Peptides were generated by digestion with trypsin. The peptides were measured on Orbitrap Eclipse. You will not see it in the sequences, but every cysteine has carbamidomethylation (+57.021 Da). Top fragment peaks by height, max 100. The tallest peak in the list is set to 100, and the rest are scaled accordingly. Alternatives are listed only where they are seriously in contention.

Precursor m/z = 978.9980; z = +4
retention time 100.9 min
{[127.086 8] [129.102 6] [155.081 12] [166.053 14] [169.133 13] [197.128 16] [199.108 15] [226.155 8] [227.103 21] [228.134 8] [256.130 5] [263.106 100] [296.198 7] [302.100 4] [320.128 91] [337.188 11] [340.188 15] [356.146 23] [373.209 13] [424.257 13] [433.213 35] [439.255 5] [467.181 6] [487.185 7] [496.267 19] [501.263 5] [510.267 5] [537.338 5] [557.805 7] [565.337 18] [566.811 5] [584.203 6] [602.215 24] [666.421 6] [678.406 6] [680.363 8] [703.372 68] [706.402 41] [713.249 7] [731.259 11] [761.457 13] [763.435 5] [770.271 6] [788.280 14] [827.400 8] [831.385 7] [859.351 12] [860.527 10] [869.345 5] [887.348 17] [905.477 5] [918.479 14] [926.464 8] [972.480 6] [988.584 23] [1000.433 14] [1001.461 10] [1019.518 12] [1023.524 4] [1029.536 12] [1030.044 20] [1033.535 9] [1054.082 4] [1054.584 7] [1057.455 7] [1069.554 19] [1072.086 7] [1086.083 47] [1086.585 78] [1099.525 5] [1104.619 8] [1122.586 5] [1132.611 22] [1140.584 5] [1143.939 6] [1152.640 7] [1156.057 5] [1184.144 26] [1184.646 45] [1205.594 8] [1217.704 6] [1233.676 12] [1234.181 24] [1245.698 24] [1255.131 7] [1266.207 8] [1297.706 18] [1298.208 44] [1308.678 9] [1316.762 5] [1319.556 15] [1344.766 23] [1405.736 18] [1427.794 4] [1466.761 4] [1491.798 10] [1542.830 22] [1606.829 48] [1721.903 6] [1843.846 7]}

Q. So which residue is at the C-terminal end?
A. Methionine, symbol M.

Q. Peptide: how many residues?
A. Residue count: 36.

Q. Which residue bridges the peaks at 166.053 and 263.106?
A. The match is proline (P): gap 97.053, residue mass 97.053.

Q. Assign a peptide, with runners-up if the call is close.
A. RGPANPLPDTIIVM(+15.99)DPKPEIPVVQPEEMDEGVLGPM(+15.99), probability 90%

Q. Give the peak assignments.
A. 166.053 [y1]; 199.108 [y2-CH4SO]; 256.130 [y3-CH4SO]; 263.106 [y2]; 296.198 [internal-PVV]; 302.100 [internal-DEG]; 320.128 [y3]; 340.188 [internal-PEI]; 356.146 [internal-PEE]; 424.257 [internal-PVVQ]; 433.213 [y4]; 439.255 [internal-EIPV]; 487.185 [internal-PEEM]; 496.267 [b5]; 501.263 [b10-H2O(2+)]; 510.267 [b10(2+)]; 557.805 [b11-H2O(2+)]; 565.337 [internal-PKPEI]; 566.811 [b11(2+)]; 602.215 [internal-PEEMD]; 678.406 [a7]; 706.402 [b7]; 731.259 [internal-PEEMDE]; 918.479 [b9]; 1029.536 [b19(2+)]; 1030.044 [b19(2+) iso1]; 1086.083 [b20(2+)]; 1086.585 [b20(2+) iso1]; 1104.619 [a11]; 1132.611 [b11]; 1184.144 [b22(2+)]; 1184.646 [b22(2+) iso1]; 1217.704 [a12]; 1233.676 [b23(2+)]; 1234.181 [b23(2+) iso1]; 1245.698 [b12]; 1297.706 [b24(2+)]; 1298.208 [b24(2+) iso1]; 1316.762 [a13]; 1319.556 [y12]; 1344.766 [b13]; 1427.794 [b14-CH4SO]; 1466.761 [b27-NH3(2+)]; 1491.798 [b14]; 1542.830 [b15-CH4SO]; 1606.829 [b15]

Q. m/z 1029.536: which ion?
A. The ion b19(2+) accounts for m/z 1029.536: the first 19 residues (RGPANPLPDTIIVMDPKPE), charge 2+.